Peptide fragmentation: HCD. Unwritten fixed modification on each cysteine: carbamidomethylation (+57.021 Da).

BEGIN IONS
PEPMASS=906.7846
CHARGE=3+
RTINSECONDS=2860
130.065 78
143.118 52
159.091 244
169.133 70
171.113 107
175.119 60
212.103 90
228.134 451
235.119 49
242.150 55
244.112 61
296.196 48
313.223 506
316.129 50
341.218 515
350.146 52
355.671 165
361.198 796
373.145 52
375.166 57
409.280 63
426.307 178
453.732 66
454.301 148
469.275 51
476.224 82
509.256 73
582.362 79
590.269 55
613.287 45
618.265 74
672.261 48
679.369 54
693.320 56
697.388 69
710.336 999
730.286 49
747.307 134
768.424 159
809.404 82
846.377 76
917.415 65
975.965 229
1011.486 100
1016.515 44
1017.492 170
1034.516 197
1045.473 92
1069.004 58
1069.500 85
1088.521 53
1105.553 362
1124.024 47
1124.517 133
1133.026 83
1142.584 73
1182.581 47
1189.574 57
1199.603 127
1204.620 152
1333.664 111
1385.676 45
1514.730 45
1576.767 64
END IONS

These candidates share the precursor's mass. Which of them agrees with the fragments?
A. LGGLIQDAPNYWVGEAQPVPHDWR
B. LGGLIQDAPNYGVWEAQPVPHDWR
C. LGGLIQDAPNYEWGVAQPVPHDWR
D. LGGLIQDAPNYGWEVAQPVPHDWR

D, that is, LGGLIQDAPNYGWEVAQPVPHDWR. Matches (b and y ions) = 24 for A, 25 for B, 26 for C and 29 for D.

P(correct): 99%
Ion assignments: {"a2": 143.118, "immonium W": 159.091, "b2": 171.113, "y1": 175.119, "PN internal": 212.103, "b3": 228.134, "PH internal": 235.119, "IQ internal": 242.150, "a4": 313.223, "WE internal": 316.129, "b4": 341.218, "PHD internal": 350.146, "y5 2+": 355.671, "y2": 361.198, "PNY internal": 375.166, "a5": 426.307, "y7 2+": 453.732, "b5": 454.301, "y3": 476.224, "b6": 582.362, "y4": 613.287, "PNYGW internal": 618.265, "b7": 697.388, "y5": 710.336, "PNYGWE internal": 747.307, "b8": 768.424, "y6": 809.404, "y16 2+": 975.965, "y17 2+": 1011.486, "y8-H2O": 1016.515, "y8-NH3": 1017.492, "y8": 1034.516, "y18 2+": 1069.004, "y18 2+ iso1": 1069.500, "y9-NH3": 1088.521, "y9": 1105.553, "y19-H2O 2+": 1124.024, "y19-NH3 2+": 1124.517, "y19 2+": 1133.026, "b11": 1142.584, "b12-NH3": 1182.581, "y20 2+": 1189.574, "b12": 1199.603, "y10": 1204.620, "y11": 1333.664, "b13": 1385.676, "b14": 1514.730, "y13": 1576.767}